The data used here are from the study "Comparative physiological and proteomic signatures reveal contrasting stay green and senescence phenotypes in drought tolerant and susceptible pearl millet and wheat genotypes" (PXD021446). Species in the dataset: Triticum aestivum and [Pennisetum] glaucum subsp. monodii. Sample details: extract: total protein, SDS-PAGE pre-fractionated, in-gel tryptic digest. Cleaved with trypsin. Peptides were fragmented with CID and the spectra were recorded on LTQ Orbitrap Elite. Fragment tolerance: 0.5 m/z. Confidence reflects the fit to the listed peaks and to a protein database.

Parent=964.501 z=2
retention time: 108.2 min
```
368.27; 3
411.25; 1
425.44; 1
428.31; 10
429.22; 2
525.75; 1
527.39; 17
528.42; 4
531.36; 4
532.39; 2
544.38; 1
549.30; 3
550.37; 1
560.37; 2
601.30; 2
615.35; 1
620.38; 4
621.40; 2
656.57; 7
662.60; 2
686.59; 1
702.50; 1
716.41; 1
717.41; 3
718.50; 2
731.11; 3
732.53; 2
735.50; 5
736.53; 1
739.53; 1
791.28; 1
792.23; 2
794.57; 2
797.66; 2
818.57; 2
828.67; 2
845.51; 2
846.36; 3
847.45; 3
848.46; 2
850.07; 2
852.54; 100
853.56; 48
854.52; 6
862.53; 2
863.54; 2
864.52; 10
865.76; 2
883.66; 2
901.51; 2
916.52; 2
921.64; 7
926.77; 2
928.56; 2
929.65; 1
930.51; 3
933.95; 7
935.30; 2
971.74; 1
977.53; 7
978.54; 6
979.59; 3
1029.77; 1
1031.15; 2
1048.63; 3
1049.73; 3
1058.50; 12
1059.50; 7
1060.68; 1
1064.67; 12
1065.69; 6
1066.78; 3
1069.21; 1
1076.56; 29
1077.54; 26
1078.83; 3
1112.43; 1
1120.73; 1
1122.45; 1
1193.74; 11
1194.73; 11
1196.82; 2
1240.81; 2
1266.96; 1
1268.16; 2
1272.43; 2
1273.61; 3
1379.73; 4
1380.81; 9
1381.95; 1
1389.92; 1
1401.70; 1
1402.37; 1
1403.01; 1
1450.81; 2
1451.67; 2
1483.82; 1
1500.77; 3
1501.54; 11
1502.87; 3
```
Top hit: DSGAFAWEIVPVEVPVGR
How sure: 99%
Elemental formula: C89H134N22O26; Share of listed intensity explained: 61%; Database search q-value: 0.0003
Identified fragments:
mz,ion
428.31,y4
429.22,y4 13C
527.39,y5
528.42,y5 13C
531.36,b6-H2O
532.39,b6-H2O 13C
549.30,b6
656.57,y6
717.41,b7-H2O
718.50,b7-H2O 13C
735.50,b7
736.53,b7 13C
846.36,b8-H2O
852.54,y8
853.56,y8 13C
863.54,y16²⁺
864.52,b8
977.53,b9
1048.63,a10
1058.50,b10-H2O
1059.50,b10-H2O 13C
1064.67,y10
1065.69,y10 13C
1076.56,b10
1193.74,y11
1379.73,y12
1450.81,y13
1451.67,y13 13C
1500.77,b14